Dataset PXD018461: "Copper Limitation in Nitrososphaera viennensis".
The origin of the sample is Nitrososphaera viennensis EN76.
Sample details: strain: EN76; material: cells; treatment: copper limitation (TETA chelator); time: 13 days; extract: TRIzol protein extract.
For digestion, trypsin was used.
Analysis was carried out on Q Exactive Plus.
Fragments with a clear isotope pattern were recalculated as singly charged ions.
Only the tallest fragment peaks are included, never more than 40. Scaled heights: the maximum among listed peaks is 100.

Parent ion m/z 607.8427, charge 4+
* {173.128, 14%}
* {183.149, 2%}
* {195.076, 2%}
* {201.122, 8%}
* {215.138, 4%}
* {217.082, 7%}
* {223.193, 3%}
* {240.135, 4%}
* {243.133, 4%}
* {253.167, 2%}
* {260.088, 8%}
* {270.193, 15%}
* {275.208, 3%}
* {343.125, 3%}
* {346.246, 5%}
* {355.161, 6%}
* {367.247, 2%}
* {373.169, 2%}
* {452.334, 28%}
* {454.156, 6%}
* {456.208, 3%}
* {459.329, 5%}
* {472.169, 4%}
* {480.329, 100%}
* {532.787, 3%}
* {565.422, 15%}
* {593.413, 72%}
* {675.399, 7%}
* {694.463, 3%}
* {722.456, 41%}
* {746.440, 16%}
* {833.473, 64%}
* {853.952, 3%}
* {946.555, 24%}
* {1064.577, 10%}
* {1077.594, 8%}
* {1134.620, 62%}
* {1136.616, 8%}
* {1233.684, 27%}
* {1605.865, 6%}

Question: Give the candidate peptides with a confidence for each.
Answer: RLPILETDGSLVGMISATDIAKK, probability 0.99

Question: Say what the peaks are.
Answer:
275.21  y2 +KK
346.25  y3 +A
459.33  y4 +I
675.40  y6 +TD
746.44  y7 +A
833.47  y8 +S
946.56  y9 +I
1077.59  y10 +M
1134.62  y11 +G
1233.68  y12 +V
1605.87  y16
853.95  y17 2+ +T
1136.62  y22 2+
270.19  b2 +RL
367.25  b3 +P
480.33  b4 +I
593.41  b5 +L
722.46  b6 +E
253.17  b2-NH3
1064.58  b10-H2O
532.79  b10-H2O 2+
452.33  a4
565.42  a5
694.46  a6
173.13  int(SL-CO)
201.12  int(SL)
215.14  int(LE-CO)
217.08  int(TD)
243.13  int(LE)
260.09  int(DGS)
373.17  int(DGSL)

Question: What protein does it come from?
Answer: CBS domain-containing protein (NVIE_003940, A0A060HMZ3), residues 102 to 124.

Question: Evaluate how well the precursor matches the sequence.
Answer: Theoretical m/z = 607.8425, thus error = +0.4 ppm.